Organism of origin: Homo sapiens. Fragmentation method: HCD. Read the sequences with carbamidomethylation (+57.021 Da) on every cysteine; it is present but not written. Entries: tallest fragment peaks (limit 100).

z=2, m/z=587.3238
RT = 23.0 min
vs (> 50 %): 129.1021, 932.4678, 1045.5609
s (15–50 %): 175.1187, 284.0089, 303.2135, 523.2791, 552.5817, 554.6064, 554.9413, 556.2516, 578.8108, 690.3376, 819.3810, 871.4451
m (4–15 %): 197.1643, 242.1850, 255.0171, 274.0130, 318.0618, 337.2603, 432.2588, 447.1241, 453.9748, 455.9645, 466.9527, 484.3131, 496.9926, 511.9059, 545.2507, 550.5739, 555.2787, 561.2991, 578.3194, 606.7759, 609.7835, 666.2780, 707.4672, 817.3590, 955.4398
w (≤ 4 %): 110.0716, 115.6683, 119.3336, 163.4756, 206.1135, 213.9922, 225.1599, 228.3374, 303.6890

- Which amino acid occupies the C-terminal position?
  Arginine, i.e. R.

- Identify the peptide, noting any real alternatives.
  KLLEEEEKR [high]

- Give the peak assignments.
  932.4678 y7; 1045.5609 y8; 819.3810 y6; 303.2135 y2; 578.8108 parent-NH3++; 175.1187 y1; 690.3376 y5; 523.2791 y8++; 871.4451 b7; 561.2991 y4; 578.3194 parent-H2O++; 242.1850 b2; 432.2588 y3; 337.2603 b3-H2O; 484.3131 b4; 225.1599 b2-NH3

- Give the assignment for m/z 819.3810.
  What appears at m/z 819.3810 is y6, namely the last 6 residues (EEEEKR), charge 1+.